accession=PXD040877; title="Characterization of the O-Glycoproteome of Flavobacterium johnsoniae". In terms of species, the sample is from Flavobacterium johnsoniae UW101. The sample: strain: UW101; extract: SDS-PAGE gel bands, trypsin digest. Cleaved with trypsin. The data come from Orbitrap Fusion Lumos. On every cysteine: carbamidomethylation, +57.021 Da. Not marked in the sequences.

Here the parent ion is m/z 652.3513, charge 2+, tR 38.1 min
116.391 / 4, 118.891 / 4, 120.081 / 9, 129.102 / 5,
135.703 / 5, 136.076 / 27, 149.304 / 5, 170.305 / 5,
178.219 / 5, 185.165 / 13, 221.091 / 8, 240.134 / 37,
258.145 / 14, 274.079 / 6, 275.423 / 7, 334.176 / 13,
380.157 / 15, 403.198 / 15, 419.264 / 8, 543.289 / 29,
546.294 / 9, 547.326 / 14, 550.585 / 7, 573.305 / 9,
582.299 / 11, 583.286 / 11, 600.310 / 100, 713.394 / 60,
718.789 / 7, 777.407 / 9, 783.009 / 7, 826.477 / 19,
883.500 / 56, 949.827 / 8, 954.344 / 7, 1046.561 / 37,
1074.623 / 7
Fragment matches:
y6: 543.289
y7: 600.310
y8: 713.394
y9: 826.477
y10: 883.500
y11: 1046.561
b3: 258.145
y1-18: 129.102
y7-17: 583.286
b3-18: 240.134
b4-18: 403.198
b6-18: 573.305
int YG: 221.091
int IYG: 334.176
Imm-Y: 136.076
Proposed peptides:
#1 GSIYGLLGPNGAGK	90%
Mods: none | Chemical formula: C58H94N16O18 | Calculated mass: 1302.6932 Da | Mass error: -3.9 ppm | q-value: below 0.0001 | Species: Flavobacterium johnsoniae | Measured neutral mass: 1302.688 Da | Order taken from the database: G1-I3, P9-K14